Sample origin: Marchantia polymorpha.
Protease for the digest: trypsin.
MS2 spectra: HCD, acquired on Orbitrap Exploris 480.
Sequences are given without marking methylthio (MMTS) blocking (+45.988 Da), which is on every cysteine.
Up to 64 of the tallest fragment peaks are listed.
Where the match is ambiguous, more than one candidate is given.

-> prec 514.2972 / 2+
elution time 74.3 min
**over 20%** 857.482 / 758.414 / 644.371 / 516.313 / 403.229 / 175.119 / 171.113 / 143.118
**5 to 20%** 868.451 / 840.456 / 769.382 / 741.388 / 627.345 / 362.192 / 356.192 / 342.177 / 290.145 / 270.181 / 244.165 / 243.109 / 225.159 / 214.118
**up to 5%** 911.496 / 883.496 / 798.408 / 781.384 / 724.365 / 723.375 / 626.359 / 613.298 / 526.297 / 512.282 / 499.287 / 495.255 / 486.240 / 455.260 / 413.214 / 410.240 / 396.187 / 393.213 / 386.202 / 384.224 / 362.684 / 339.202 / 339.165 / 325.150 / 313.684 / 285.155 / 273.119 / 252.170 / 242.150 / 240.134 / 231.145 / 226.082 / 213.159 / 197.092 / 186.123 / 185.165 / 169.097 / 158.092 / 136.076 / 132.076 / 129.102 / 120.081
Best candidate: GLVNQIIDR
Posterior probability: 99%
Next best: none
Calculated monoisotopic mass: 1026.5822 Da; Intensity explained: 84%; Bond coverage: 7 of 8; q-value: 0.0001; Organism: Marchantia polymorpha
What each peak is: 143.118 is a2, 158.092 is y1-NH3, 171.113 is b2, 175.119 is y1, 185.165 is int. LV-CO, 186.123 is int. VN-CO, 213.159 is int. LV, 214.118 is int. VN, 242.150 is int. QI, 243.109 is int. NQ, 252.170 is b3-H2O, 270.181 is b3, 273.119 is y2-NH3, 290.145 is y2, 313.684 is y5-H2O²⁺, 342.177 is int. VNQ, 356.192 is int. NQI, 384.224 is b4, 386.202 is y3-NH3, 403.229 is y3, 455.260 is int. LVNQ, 495.255 is b5-NH3, 499.287 is y4-NH3, 512.282 is b5, 516.313 is y4, 626.359 is y5-H2O, 627.345 is y5-NH3, 644.371 is y5, 741.388 is y6-NH3, 758.414 is y6, 840.456 is y7-NH3, 857.482 is y7